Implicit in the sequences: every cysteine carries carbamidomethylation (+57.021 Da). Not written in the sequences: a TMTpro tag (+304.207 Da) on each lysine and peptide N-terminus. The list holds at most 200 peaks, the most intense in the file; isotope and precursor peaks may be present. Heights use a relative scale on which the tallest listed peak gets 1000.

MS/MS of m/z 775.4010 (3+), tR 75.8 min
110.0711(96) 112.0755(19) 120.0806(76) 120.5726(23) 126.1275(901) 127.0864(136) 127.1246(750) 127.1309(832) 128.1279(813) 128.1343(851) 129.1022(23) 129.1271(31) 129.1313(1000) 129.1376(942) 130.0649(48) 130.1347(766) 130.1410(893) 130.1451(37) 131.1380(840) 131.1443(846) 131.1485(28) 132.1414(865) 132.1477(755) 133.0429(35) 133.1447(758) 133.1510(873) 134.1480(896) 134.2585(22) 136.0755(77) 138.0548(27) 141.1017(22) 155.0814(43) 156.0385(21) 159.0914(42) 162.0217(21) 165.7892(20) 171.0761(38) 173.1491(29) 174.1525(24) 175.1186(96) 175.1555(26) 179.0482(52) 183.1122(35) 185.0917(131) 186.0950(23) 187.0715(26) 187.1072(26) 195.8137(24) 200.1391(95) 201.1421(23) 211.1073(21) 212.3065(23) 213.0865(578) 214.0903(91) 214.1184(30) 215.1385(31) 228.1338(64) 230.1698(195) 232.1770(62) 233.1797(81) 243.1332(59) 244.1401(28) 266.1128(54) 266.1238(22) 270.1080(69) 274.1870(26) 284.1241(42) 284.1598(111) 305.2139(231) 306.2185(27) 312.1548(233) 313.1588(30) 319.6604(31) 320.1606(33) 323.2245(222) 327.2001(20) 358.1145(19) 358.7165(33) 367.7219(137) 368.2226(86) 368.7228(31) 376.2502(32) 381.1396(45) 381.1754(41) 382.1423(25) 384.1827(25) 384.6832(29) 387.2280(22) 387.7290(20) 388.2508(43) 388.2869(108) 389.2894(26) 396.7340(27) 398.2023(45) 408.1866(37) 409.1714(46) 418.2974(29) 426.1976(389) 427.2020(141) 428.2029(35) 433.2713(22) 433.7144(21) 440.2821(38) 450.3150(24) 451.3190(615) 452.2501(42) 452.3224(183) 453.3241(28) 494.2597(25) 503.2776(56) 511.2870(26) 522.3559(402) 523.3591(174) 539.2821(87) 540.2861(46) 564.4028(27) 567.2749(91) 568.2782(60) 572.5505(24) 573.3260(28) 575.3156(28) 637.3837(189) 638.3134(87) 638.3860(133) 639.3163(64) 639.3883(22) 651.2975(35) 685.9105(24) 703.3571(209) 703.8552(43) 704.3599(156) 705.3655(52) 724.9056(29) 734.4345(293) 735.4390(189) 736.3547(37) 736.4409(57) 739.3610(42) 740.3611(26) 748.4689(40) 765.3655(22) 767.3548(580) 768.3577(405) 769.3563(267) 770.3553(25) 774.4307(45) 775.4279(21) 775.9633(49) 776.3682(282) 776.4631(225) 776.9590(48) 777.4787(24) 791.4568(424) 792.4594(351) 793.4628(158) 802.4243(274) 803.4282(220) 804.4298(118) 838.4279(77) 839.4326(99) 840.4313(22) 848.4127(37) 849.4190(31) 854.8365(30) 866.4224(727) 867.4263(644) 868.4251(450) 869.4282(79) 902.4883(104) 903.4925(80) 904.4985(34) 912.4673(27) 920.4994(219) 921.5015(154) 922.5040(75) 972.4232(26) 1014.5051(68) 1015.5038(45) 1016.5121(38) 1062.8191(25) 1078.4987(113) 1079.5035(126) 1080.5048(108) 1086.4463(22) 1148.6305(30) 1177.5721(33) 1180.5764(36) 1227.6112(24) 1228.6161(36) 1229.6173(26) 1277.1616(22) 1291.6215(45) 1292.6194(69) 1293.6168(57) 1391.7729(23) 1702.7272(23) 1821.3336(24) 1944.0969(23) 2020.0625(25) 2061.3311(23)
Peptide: M[Oxidation]DAEVPDVNIEGPDAK - near certain
Mods: oxidation on M1; Formula: C87[13C]14H164N20[15N]4O35S; Monoisotopic mass: 2323.1863 Da; Bonds covered: 14 of 15; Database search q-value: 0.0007; Protein's organism: Homo sapiens
Peak annotations: reporter = 126.1275; int(GP-CO) = 127.0864; reporter = 127.1246; reporter = 127.1309; reporter = 128.1279; reporter = 128.1343; reporter = 129.1271; reporter = 129.1313; reporter = 129.1376; reporter = 130.1347; reporter = 130.1410; reporter = 130.1451; reporter = 131.1380; reporter = 131.1443; reporter = 131.1485; reporter = 132.1414; reporter = 132.1477; reporter = 133.1447; reporter = 133.1510; reporter = 134.1480; int(GP) = 155.0814; int(PD-CO) = 185.0917; int(PD-CO) iso1 = 186.0950; int(DA) = 187.0715; int(NI-CO) = 200.1391; int(NI-CO) iso1 = 201.1421; int(PD) = 213.0865; int(PD) iso1 = 214.0903; int(VN) = 214.1184; int(IE-CO) = 215.1385; int(NI) = 228.1338; int(IE) = 243.1332; int(EGP-H2O) = 266.1128; int(GPD) = 270.1080; int(EGP) = 284.1241; tag ion = 305.2139; tag ion iso1 = 306.2185; int(VPD) = 312.1548; int(VPD) iso1 = 313.1588; int(VNI) = 327.2001; y4-H2O 2+ = 358.7165; y4 2+ = 367.7219; y4 2+ iso1 = 368.2226; y4 2+ iso2 = 368.7228; y5-H2O 2+ = 387.2280; y5-H2O 2+ iso1 = 387.7290; int(PDVN) = 426.1976; int(PDVN) iso1 = 427.2020; int(PDVN) iso2 = 428.2029; y1 = 451.3190; b1 = 452.2501; y1 iso1 = 452.3224; y1 iso2 = 453.3241; b2-CH4SO = 503.2776; y2 = 522.3559; y2 iso1 = 523.3591; a2 = 539.2821; a2 iso1 = 540.2861; b2 = 567.2749; b2 iso1 = 568.2782; y3 = 637.3837; b3 = 638.3134; y3 iso1 = 638.3860; b3 iso1 = 639.3163; y3 iso2 = 639.3883; b4-CH4SO = 703.3571; b4-CH4SO iso1 = 704.3599; b4-CH4SO iso2 = 705.3655; y4 = 734.4345; y4 iso1 = 735.4390; y4 iso2 = 736.4409; a4 = 739.3610; a4 iso1 = 740.3611; b4 = 767.3548; b4 iso1 = 768.3577; b4 iso2 = 769.3563; b4 iso3 = 770.3553; y5 = 791.4568; y5 iso1 = 792.4594; y5 iso2 = 793.4628; b5-CH4SO = 802.4243; b5-CH4SO iso1 = 803.4282; b5-CH4SO iso2 = 804.4298; a5 = 838.4279; b5-H2O = 848.4127; b5-H2O iso1 = 849.4190; b5 = 866.4224; b5 iso1 = 867.4263; b5 iso2 = 868.4251; b5 iso3 = 869.4282; y6-H2O = 902.4883; y6-H2O iso1 = 903.4925; y6-H2O iso2 = 904.4985; y6 = 920.4994; y6 iso1 = 921.5015; y6 iso2 = 922.5040; b7-CH4SO = 1014.5051; b7-CH4SO iso1 = 1015.5038; b7-CH4SO iso2 = 1016.5121; b7 = 1078.4987; b7 iso1 = 1079.5035; b7 iso2 = 1080.5048; b8 = 1177.5721; b9-CH4SO = 1227.6112; b9-CH4SO iso1 = 1228.6161; b9-CH4SO iso2 = 1229.6173; b9 = 1291.6215; b9 iso1 = 1292.6194; b9 iso2 = 1293.6168

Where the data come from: The biological material was derived from Homo sapiens. Proteolysis was carried out with trypsin. MS/MS on Orbitrap Exploris 480, fragmentation by HCD.